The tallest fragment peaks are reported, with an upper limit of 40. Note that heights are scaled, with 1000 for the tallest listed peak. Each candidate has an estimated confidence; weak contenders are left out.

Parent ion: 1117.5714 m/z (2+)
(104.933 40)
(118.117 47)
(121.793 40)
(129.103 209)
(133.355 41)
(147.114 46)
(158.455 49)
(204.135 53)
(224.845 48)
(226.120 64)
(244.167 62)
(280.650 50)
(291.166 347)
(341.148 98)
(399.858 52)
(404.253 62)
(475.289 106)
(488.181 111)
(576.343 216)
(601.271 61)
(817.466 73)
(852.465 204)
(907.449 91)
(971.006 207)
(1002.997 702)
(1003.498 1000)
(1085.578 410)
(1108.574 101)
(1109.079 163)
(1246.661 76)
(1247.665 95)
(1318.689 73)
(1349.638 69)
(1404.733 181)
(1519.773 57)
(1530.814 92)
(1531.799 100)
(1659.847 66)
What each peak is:
1003.498,y21²⁺ M+1
1002.997,y21²⁺
1085.578,prec-CH4SO²⁺
291.166,y3
576.343,y6
129.103,y1-H2O
971.006,y21-CH4SO²⁺
1404.733,y16
1109.079,prec-H2O²⁺ M+1
488.181,internal-PQDM(ox)
475.289,y5
1108.574,prec-H2O²⁺
341.148,internal-PQD
1247.665,y14 M+1
907.449,b19-NH3²⁺
1246.661,y14
817.466,y9
404.253,y4
204.135,y2
147.114,y1
Interpretation: TKPQDM(ox)ISAGGESVAGITAISGK
How sure: probable, 90%
Mods: oxidation on M6; Calculated mass: 2233.1260 Da; Intensity explained: 78%; Protein: Calpastatin (CAST, P20810); Location: 101-123; Species: Homo sapiens; Neutral mass: 2233.128 Da

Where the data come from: Material from Homo sapiens was analysed. Experimental condition: method: Q Exactive, LC-MS/MS. Cleaved with trypsin. Method used for fragmentation: HCD.